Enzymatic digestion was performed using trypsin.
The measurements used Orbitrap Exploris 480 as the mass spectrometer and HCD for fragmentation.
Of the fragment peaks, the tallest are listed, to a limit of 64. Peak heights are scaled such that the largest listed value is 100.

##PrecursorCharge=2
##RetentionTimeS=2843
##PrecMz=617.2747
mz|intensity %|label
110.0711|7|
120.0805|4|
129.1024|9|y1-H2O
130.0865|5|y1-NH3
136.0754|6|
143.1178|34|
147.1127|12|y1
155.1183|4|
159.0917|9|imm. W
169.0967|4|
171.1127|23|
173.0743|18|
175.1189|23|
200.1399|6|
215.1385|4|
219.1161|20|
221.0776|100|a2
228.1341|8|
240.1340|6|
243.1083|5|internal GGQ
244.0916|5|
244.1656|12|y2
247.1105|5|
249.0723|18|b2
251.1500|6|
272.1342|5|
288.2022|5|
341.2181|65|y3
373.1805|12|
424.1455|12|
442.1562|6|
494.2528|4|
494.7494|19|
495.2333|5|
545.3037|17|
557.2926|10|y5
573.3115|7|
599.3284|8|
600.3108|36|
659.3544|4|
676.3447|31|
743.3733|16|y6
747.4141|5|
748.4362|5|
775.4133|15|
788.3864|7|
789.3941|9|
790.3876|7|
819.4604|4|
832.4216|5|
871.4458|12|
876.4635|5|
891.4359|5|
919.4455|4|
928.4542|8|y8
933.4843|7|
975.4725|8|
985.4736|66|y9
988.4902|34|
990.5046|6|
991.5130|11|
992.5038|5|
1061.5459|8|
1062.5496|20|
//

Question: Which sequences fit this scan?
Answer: C(+45.99)VGGQWSEPPK
P(correct): 0.99